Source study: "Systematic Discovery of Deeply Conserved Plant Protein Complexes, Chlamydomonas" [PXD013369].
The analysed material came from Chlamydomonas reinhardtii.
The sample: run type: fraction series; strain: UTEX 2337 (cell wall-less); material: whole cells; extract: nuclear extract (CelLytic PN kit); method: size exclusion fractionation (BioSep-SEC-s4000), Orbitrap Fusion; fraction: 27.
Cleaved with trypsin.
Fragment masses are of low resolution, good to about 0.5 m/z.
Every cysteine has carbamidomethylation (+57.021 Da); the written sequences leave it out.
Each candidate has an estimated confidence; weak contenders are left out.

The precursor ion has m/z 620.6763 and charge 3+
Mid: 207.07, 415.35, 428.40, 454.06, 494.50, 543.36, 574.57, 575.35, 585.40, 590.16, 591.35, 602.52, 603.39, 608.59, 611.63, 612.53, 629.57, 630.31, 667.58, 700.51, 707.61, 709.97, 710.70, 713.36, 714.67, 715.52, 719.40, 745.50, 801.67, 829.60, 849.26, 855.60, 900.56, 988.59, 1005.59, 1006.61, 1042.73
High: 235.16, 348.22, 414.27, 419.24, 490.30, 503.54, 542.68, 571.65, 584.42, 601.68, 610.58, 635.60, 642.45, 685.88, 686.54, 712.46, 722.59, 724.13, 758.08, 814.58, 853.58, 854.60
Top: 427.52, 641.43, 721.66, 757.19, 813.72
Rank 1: YALAATKPGGFAAGGLPAAR, probability 99%
Mods: none; Precursor error: +0.9 ppm; Bonds covered: 13 of 19; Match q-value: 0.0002; Organism: Chlamydomonas reinhardtii; Neutral mass: 1859.007 Da; Residues the ladder does not order: P8-G9, G10-A12, P17-R20
Fragment matches:
414.27	y4
584.42	y6
641.43	y7
712.46	y8
494.50	y11++
571.65	y13++
635.60	y14++
685.88	y15++
721.66	y16++
757.19	y17++
813.72	y18++
849.26	y19++
235.16	b2
348.22	b3
419.24	b4
490.30	b5
591.35	b6
719.40	b7
610.58	b13++
667.58	b15++
724.13	b16++
415.35	y4 isotope
585.40	y6 isotope
642.45	y7 isotope
713.36	y8 isotope